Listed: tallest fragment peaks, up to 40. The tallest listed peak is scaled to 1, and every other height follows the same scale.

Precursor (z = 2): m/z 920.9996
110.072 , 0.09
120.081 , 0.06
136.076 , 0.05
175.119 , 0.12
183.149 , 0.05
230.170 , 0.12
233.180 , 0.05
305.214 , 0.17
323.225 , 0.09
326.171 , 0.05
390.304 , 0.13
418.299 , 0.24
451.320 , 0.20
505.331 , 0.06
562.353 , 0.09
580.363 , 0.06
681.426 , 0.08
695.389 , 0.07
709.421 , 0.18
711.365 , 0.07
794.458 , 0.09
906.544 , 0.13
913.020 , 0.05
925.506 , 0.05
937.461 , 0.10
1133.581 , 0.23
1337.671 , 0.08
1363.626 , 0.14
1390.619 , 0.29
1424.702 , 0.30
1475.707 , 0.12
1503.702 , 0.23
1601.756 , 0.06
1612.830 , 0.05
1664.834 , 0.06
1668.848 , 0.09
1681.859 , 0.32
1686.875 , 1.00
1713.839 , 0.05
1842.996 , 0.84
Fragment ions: 120.08 = F immonium, 136.08 = Y immonium, 175.12 = y1, 305.21 = whole tag, 390.30 = a1, 418.30 = b1, 505.33 = b2, 562.35 = b3, 681.43 = a4, 709.42 = b4
Candidate sequences:
- [TMTpro]-ISGFPVPEVSWYR | medium, 80%

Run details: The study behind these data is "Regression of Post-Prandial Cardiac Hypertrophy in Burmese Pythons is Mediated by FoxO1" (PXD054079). The sample was taken from Python bivittatus. The sample: material: heart ventricle tissue; mixed: pooled feeding timepoints (TMT multiplex). The peptides result from digestion with trypsin. Instrument: Q Exactive HF-X. Note that fragments of known charge are reported as if singly charged.